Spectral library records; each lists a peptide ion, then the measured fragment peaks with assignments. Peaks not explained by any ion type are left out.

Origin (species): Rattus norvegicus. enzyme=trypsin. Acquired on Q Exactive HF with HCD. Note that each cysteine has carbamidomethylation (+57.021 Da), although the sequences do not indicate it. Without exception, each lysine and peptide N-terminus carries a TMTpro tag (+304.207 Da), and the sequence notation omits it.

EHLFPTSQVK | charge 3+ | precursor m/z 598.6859
120.08	16	immonium F
171.11	15	int PT-CO
181.10	6	int PT-H2O
198.09	2	int SQ-H2O
199.11	10	int PT
216.10	8	int SQ
217.13	3	int FP-CO
223.16	2	int HL-CO
245.13	3	int FP
251.15	2	int HL
268.13	7	int PTS-H2O
286.14	2	int PTS
286.16	57	b2²⁺
305.21	14	tag ion
342.70	14	b3²⁺
406.26	10	a1
414.20	5	int PTSQ
416.24	3	b4²⁺
434.26	70	b1
451.32	56	y1
543.32	23	a2
550.39	24	y2
571.32	100	b2
656.41	12	a3
661.42	5	y3-NH3
678.45	6	y3
684.40	24	b3
747.46	2	y4-H2O
765.48	11	y4
803.47	5	a4
831.47	8	b4
866.53	6	y5
963.58	4	y6
How sure: 99%

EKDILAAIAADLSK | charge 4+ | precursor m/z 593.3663
143.08	5	int AA
157.13	5	int LA-CO
183.11	1	int LS-H2O
185.13	8	int LA
187.07	2	int AD
201.12	10	int LS
256.17	3	int LAA
258.11	6	int AAD
305.21	8	tag ion
433.78	2	b2²⁺
434.26	3	b1
451.32	36	y1
491.30	58	b3²⁺
520.34	3	y2-H2O
538.35	61	y2
547.84	79	b4²⁺
604.38	73	b5²⁺
639.90	100	b6²⁺
651.44	10	y3
661.42	7	int KDI
675.42	94	b7²⁺
731.96	9	b8²⁺
766.46	9	y4
837.50	5	y5
860.51	1	b11²⁺
861.01	2	b11²⁺+i
908.54	2	y6
How sure: 99%